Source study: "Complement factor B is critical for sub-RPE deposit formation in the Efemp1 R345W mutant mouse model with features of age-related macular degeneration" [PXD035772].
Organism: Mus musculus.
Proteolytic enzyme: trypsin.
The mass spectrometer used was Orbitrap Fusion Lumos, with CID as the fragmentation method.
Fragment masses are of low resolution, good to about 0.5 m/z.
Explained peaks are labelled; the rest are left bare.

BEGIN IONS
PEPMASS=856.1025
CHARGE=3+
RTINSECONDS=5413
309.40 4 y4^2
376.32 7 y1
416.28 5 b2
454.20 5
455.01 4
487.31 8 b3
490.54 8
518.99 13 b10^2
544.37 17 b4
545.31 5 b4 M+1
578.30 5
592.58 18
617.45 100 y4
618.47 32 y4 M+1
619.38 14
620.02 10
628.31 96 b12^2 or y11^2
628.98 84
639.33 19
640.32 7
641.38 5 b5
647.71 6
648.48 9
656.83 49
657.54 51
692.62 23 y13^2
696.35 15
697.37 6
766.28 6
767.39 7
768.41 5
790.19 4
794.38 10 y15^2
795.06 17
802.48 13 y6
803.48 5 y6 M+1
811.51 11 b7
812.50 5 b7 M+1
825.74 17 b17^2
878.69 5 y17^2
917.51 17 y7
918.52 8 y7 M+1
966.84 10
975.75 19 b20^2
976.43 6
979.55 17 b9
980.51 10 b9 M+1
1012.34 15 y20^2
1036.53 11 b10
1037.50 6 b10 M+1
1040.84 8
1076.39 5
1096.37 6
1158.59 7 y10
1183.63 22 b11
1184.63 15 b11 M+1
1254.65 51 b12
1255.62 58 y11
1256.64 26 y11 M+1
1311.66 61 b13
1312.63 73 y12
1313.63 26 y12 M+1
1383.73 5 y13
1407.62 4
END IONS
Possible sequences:
- (+229.16)-GEAGPP(+15.99)GPAGFAGPP(+15.99)GADGQP(+15.99)GAK(+229.16) (confidence 0.65)